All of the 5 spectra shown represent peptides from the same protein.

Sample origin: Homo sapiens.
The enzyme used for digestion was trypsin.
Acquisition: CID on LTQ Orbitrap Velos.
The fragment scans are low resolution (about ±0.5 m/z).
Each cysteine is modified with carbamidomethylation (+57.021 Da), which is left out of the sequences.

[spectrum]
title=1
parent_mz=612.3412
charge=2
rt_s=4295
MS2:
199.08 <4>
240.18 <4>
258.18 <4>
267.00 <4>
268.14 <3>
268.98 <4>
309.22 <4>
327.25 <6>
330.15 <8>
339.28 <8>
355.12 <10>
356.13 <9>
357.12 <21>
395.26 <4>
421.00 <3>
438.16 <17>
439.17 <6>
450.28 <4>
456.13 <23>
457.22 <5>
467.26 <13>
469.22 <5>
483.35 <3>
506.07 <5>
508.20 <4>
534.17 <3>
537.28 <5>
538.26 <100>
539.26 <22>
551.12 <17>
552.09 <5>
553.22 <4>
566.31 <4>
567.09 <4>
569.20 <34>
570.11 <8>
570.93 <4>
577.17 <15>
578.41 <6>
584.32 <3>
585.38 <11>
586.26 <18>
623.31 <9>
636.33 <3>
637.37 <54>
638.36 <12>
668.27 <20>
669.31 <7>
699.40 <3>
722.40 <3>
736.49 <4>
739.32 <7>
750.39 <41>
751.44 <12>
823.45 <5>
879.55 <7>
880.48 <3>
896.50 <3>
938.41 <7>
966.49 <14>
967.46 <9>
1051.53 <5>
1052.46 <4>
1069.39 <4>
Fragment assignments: 240.18: b2-H2O; 258.18: b2; 268.14: y2; 339.28: y3; 450.28: y4-NH3; 456.13: b4-H2O; 467.26: y4; 538.26: y5; 539.26: y5 M+1; 569.20: b5-H2O; 570.11: b5-H2O M+1; 637.37: y6; 638.36: y6 M+1; 668.27: b6-H2O; 739.32: b7-H2O; 750.39: y7; 751.44: y7 M+1; 879.55: y8; 880.48: y8 M+1; 938.41: b9-H2O; 966.49: y9; 967.46: y9 M+1; 1051.53: b10-H2O; 1069.39: b10
Match: EQSELVAQALK(+8)
Probability correct: 0.99

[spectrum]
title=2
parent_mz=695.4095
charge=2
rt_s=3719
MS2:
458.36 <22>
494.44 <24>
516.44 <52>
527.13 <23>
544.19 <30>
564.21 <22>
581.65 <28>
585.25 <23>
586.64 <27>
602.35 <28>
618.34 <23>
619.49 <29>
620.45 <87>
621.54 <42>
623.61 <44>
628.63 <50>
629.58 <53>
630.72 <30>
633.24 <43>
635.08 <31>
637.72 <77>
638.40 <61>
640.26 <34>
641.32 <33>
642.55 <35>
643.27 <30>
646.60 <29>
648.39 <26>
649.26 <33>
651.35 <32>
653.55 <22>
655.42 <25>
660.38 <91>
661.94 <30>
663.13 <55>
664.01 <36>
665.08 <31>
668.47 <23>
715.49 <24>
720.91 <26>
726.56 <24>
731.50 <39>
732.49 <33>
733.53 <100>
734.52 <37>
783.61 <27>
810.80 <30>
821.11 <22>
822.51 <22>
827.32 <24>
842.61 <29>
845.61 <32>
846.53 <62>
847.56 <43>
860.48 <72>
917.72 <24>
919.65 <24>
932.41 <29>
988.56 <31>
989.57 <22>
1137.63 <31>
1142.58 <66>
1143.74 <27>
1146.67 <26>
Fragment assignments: 458.36: y4; 516.44: y9(2+); 527.13: b5-NH3; 544.19: b5; 602.35: y5-H2O; 620.45: y5; 621.54: y5 M+1; 733.53: y6; 734.52: y6 M+1; 846.53: y7; 847.56: y7 M+1; 917.72: y8; 932.41: b8; 1142.58: b10; 1143.74: b10 M+1; 1146.67: y10
Match: DQDNAIIR(+6)PLPK(+4)
Probability correct: 0.99

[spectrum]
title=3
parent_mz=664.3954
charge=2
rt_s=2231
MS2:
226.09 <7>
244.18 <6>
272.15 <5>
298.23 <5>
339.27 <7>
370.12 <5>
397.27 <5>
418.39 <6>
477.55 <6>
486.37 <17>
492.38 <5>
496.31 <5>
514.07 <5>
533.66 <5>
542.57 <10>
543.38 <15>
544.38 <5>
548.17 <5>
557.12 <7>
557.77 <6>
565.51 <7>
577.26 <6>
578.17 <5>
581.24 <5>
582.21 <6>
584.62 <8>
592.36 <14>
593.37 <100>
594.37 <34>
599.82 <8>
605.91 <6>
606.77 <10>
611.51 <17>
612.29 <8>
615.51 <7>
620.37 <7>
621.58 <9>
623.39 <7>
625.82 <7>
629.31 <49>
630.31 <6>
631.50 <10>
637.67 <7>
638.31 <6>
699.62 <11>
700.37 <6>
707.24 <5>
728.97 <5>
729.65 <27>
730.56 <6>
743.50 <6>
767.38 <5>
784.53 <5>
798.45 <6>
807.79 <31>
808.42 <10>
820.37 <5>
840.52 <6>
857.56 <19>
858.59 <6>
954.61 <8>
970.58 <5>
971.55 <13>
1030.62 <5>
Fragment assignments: 226.09: b2-H2O; 244.18: b2; 298.23: y2; 339.27: b3-H2O; 397.27: y3; 486.37: y8(2+); 496.31: y4; 581.24: b5-H2O; 582.21: b5-NH3; 593.37: y5; 594.37: y5 M+1; 729.65: y6; 730.56: y6 M+1; 840.52: y7-NH3; 857.56: y7; 858.59: y7 M+1; 954.61: y8-NH3; 971.55: y8; 1030.62: b9
Match: ENINQK(+8)PVVLR(+10)
Probability correct: 0.99

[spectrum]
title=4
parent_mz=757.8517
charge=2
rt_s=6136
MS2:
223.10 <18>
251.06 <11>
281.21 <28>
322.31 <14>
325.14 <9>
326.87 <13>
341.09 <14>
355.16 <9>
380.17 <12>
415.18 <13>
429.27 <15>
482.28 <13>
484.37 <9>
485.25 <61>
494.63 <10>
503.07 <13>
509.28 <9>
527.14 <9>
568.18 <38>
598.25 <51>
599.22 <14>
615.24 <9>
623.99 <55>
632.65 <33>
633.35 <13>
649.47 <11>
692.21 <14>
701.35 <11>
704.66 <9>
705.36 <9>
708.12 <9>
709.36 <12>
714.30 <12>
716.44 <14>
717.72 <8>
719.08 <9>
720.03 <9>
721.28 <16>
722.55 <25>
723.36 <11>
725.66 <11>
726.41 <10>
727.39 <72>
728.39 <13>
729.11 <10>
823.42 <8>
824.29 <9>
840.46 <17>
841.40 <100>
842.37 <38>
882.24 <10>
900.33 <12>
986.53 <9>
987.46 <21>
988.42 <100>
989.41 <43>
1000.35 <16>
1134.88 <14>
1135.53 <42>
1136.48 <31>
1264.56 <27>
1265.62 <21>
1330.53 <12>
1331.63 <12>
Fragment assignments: 223.10: a2; 251.06: b2; 380.17: b3; 485.25: y3; 509.28: b4-H2O; 527.14: b4; 568.18: y8(2+); 598.25: y4; 599.22: y4 M+1; 632.65: y9(2+); 709.36: y5-H2O; 714.30: y10(2+); 727.39: y5; 728.39: y5 M+1; 823.42: y6-H2O; 841.40: y6; 842.37: y6 M+1; 900.33: b7-NH3; 988.42: y7; 989.41: y7 M+1; 1135.53: y8; 1136.48: y8 M+1; 1264.56: y9; 1265.62: y9 M+1; 1330.53: b10; 1331.63: b10 M+1
Match: SYEFFNELYHR(+10)
Probability correct: 0.99

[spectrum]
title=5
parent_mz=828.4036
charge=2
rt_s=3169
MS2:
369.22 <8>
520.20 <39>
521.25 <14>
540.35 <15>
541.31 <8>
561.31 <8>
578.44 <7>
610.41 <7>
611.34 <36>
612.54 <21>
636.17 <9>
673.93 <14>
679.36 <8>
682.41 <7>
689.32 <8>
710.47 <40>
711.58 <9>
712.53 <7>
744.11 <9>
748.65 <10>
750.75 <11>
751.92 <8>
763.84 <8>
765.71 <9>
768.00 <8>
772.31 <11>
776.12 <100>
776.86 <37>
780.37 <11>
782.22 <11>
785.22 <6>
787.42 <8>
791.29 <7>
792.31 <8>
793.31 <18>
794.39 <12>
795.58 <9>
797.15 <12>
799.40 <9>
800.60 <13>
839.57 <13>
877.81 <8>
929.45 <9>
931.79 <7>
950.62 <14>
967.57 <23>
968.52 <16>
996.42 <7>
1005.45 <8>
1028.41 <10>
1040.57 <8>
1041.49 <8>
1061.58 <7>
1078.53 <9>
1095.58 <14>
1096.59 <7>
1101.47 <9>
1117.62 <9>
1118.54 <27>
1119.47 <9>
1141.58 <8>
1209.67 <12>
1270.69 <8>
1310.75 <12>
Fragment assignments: 540.35: y5; 561.31: b5; 611.34: y6; 689.32: b6; 710.47: y7; 711.58: y7 M+1; 776.12: y14-H2O(2+); 799.40: b7-H2O; 839.57: y8; 929.45: b8-NH3; 967.57: y9; 968.52: y9 M+1; 1028.41: b9-NH3; 1095.58: y10; 1096.59: y10 M+1; 1209.67: y11; 1310.75: y12
Match: SEETNQQEVANSLAK(+8)
Probability correct: 0.99

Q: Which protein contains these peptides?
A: DnaJ homolog subfamily C member 13 (DNAJC13, O75165).